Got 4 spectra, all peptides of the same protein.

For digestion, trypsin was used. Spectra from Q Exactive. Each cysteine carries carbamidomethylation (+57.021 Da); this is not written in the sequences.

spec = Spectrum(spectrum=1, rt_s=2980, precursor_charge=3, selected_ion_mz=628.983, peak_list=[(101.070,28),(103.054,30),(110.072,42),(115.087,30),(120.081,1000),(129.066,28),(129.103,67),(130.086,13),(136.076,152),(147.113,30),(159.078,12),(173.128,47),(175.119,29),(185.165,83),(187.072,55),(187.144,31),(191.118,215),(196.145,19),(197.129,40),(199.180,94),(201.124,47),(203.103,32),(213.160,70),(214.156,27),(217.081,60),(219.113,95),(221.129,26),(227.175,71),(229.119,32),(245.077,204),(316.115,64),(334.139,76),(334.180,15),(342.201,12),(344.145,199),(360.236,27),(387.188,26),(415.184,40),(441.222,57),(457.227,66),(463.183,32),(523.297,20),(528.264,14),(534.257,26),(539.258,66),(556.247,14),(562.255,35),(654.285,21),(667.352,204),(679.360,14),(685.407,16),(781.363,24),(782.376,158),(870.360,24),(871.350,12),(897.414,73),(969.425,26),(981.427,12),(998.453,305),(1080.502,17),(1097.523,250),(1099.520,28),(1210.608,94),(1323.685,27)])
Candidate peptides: {"FADEVIIVTDDGSYGRK": "very high, 99%"}
Peak labels: immonium F = 120.08, y9 = 998.45, y10 = 1097.52, a2 = 191.12, int(DE) = 245.08, y6 = 667.35, int(DEV) = 344.15, y7 = 782.38, immonium Y = 136.08, b2 = 219.11, y11 = 1210.61, int(II-28) = 199.18, int(VI-28) = 185.17, b3 = 334.14, y8 = 897.41, int(II) = 227.18, int(VI) = 213.16, y1-18 = 129.10, int(DEVI) = 457.23, int(ADE) = 316.12, int(TD) = 217.08, int(AD) = 187.07, int(VT) = 201.12, int(VT-28) = 173.13, int(ADEV) = 415.18, b5 = 562.26, b4 = 463.18, int(EV) = 229.12, y1 = 147.11, y3 = 360.24, y12 = 1323.69, a5 = 534.26, y4 = 523.30, y10-17 = 1080.50, y6^2+ = 334.18, y1-17 = 130.09, int(EVI) = 342.20, int(AD-28) = 159.08, y9-17 = 981.43

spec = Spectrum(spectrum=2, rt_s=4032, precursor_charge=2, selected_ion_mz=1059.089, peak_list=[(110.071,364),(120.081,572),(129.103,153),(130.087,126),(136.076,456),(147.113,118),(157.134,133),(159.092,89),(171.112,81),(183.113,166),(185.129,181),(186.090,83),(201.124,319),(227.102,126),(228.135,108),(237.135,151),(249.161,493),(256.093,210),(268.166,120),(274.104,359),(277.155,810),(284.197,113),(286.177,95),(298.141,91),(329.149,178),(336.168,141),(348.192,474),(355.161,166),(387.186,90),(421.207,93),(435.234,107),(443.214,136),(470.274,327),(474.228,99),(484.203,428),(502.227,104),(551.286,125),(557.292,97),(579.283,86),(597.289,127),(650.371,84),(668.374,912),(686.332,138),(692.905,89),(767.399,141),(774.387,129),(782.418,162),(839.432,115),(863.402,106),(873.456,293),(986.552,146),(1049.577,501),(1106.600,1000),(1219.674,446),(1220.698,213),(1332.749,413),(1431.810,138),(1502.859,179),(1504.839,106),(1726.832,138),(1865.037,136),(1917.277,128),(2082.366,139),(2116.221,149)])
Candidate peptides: {"EVGDTIAVILGPLGNPTHVSK": "very high, 99%"}
Peak labels: y11 = 1106.60, y6 = 668.37, y10 = 1049.58, y12 = 1219.67, b5-18 = 484.20, y13 = 1332.75, immonium H = 110.07, int(GDT) = 274.10, y4 = 470.27, a2 = 201.12, int(GDT-18) = 256.09, int(IA) = 185.13, y15 = 1502.86, y7 = 782.42, y1-18 = 129.10, int(HV) = 237.14, int(PTH) = 336.17, b8-18 = 767.40, y14 = 1431.81, b7 = 686.33, int(IA-28) = 157.13, b6-18 = 597.29, y1-17 = 130.09, int(LGP) = 268.17, y1 = 147.11, y8 = 839.43, int(IAV) = 284.20, int(PTHV) = 435.23, int(TIA) = 286.18, int(GDTI) = 387.19, y6-18 = 650.37, int(AV) = 171.11

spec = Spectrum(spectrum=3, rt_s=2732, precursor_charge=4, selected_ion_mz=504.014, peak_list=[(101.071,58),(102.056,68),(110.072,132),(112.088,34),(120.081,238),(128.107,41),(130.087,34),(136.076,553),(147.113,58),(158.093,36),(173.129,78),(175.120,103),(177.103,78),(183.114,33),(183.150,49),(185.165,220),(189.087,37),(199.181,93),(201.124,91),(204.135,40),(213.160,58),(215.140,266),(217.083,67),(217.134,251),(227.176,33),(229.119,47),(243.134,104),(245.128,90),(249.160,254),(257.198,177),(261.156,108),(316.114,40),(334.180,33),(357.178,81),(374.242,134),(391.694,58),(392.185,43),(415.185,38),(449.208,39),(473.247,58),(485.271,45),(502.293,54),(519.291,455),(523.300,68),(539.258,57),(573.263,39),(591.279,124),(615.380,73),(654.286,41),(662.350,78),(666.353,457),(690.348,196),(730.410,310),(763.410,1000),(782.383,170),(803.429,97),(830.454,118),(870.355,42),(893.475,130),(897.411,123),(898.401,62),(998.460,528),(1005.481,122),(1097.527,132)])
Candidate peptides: {"KFADEVIIVTDDGSYGRK": "very high, 98%"}
Peak labels: immonium Y = 136.08, y9 = 998.46, immonium F = 120.08, b6 = 690.35, y7 = 782.38, y10 = 1097.53, b5 = 591.28, y8 = 897.41, b7 = 803.43, y12^2+ = 662.35, y4 = 523.30, immonium E = 102.06, y7^2+ = 391.69, y1 = 147.11, int(ADE) = 316.11, b5-18 = 573.26, y8^2+ = 449.21, int(ADEV) = 415.19, y1-17 = 130.09, immonium R-17 = 112.09, y6^2+ = 334.18
Further peaks fit a co-eluting peptide: LYDIQLGGK [z=2] - y2 = 204.14, y3 = 261.16, y4 = 374.24, b3 = 392.19, y7 = 730.41, y8 = 893.48

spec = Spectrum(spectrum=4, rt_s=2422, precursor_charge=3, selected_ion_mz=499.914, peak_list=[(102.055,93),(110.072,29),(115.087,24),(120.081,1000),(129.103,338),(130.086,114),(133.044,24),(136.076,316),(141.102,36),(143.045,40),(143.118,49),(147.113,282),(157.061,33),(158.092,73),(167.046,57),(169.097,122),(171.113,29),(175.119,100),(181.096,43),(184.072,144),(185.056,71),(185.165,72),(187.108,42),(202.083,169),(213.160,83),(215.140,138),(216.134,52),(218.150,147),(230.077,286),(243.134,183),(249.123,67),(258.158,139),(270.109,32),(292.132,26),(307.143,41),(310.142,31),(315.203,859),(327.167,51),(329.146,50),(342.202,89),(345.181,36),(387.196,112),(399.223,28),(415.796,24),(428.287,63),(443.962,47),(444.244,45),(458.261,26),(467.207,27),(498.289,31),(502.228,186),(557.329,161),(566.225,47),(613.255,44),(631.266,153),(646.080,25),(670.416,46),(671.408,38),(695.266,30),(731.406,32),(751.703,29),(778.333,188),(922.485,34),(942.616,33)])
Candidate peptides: {"SKELVVFEDEM[+15.9949]R": "very high, 99%"}
Peak labels: immonium F = 120.08, y6-64 = 778.33, y4-64 = 502.23, b5 = 557.33, y5-64 = 631.27, y2-64 = 258.16, y3-64 = 387.20, y1 = 175.12, immonium E = 102.06, int(ELV) = 342.20, y1-17 = 158.09, b2 = 216.13, b3-18 = 327.17, y4 = 566.23, b3 = 345.18, y5 = 695.27, b4 = 458.26
Further peaks fit a co-eluting peptide: NDVIEIPAK [z=2] - y1 = 147.11, y2 = 218.15, b2 = 230.08, y3 = 315.20, b3 = 329.15, y4 = 428.29, y6 = 670.42

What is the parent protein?
Sulfide dehydrogenase subunit beta (sudB, A0A0B7GTU7, Treponema phagedenis).

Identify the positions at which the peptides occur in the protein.
EVGDTIAVILGPLGNPTHVSK (78-98), SKELVVFEDEMR (136-147), KFADEVIIVTDDGSYGRK (148-165), FADEVIIVTDDGSYGRK (149-165).

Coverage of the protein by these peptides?
51 of its 277 residues (18%).